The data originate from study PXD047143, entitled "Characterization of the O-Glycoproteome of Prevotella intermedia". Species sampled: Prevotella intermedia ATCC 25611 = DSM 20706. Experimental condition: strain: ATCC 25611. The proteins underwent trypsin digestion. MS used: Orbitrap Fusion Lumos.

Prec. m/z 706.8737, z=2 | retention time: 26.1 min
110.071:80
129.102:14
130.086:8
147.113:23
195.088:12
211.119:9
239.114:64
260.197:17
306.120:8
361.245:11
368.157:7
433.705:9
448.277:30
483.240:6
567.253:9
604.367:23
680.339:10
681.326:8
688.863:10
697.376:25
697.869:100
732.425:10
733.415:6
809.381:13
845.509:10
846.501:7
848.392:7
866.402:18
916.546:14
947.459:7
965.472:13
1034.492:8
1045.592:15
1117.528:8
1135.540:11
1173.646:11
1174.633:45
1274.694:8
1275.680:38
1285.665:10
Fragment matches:
147.113	y1
260.197	y2
361.245	y3
448.277	y4
604.367	y6
732.425	y7
845.509	y8
916.546	y9
1045.592	y10
1174.633	y11
1275.680	y12
239.114	b2
368.157	b3
681.326	b6
809.381	b7
866.402	b8
433.705	b8 2+
965.472	b9
483.240	b9 2+
129.102	y1-H2O
130.086	y1-NH3
848.392	b8-H2O
947.459	b9-H2O
1034.492	b10-H2O
1135.540	b11-H2O
211.119	a2
697.869	precursor-H2O 2+
110.071	Imm-H
Assignment: HTEQ[Deamidated]ALQGVSTLK
Posterior probability: 0.75
Alternatives: HTEQALQ[Deamidated]GVSTLK [0.20]
Neutral mass: 1411.733 Da